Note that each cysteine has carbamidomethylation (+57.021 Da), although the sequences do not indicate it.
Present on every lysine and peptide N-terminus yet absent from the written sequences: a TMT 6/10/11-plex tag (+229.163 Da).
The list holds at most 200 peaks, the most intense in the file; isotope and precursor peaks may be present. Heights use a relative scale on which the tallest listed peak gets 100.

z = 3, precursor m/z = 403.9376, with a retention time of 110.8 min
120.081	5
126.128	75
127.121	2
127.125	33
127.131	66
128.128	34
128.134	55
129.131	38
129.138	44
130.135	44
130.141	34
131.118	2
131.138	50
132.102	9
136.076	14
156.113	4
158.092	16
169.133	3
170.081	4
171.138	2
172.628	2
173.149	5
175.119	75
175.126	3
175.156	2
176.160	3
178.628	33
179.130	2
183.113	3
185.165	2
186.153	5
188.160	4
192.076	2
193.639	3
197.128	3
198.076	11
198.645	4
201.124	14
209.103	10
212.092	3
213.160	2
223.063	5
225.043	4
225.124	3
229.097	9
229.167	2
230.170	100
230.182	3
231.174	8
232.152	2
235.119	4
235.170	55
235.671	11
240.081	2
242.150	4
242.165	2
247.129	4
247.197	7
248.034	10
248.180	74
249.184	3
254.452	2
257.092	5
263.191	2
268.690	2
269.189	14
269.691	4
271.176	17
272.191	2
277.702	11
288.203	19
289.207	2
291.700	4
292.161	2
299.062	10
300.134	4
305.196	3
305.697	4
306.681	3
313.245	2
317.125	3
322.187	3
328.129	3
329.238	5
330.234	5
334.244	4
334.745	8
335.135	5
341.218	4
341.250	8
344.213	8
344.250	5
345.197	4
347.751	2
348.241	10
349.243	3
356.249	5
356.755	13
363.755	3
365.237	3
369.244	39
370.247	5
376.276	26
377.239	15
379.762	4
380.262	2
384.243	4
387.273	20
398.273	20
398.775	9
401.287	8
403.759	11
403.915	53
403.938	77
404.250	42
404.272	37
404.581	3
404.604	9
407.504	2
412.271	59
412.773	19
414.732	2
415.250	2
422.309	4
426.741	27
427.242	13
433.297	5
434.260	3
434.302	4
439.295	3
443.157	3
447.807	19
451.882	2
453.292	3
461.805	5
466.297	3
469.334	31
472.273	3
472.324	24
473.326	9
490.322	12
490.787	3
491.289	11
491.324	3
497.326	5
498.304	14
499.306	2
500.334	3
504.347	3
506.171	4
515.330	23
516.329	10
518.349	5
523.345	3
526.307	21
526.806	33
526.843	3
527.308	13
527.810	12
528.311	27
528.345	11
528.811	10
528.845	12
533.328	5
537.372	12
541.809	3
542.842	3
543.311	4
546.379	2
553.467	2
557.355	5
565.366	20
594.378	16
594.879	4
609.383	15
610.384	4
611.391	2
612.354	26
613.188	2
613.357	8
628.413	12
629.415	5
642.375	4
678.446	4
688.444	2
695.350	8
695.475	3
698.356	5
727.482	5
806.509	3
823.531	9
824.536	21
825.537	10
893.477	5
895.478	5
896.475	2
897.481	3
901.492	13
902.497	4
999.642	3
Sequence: RPVLQVLR - confident
Modifications: only the fixed ones | Formula: C52[13C]4H101N16[15N]O12 | Intensity explained: 47% | Bonds covered: 7 of 7 | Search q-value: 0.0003 | Taxon: Homo sapiens | Observed mass: 1208.791 Da
Assigned peaks: reporter (126.128) | reporter (127.121) | reporter (127.125) | reporter (127.131) | reporter (128.128) | reporter (128.134) | reporter (129.131) | reporter (129.138) | reporter (130.135) | reporter (130.141) | reporter (131.138) | y1-NH3 (158.092) | y1 (175.119) | b1^2 (193.639) | cleaved tag (230.170) | cleaved tag iso1 (231.174) | b2^2 (242.165) | y2-NH3 (271.176) | y2 (288.203) | y2 iso1 (289.207) | b3^2 (291.700) | internal-VLQ (341.218) | b4^2 (348.241) | y3 (387.273) | prec^3 (403.938) | prec^3 iso1 (404.272) | prec^3 iso2 (404.604) | b5^2 (412.271) | b5^2 iso1 (412.773) | b6-NH3^2 (453.292) | b6^2 (461.805) | b2-NH3 (466.297) | y4-NH3 (498.304) | y4-NH3 iso1 (499.306) | y4 (515.330) | y4 iso1 (516.329) | b7^2 (518.349) | b3-NH3 (565.366) | y5 (628.413) | y5 iso1 (629.415) | b4-NH3 (678.446) | b4 (695.475) | y6 (727.482) | b5-NH3 (806.509) | b5 (823.531) | y7 (824.536) | y7 iso1 (825.537)

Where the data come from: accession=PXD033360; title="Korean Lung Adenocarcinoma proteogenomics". The biological material was derived from Homo sapiens. The sample: material: lung tissue; clinical group: never-smoker lung adenocarcinoma without EGFR or ALK alteration; extract: tryptic peptides, high-pH reversed-phase fraction, global proteome; fraction: 11. The digesting enzyme was trypsin. The mass spectrometer used was Q Exactive, with HCD as the fragmentation method.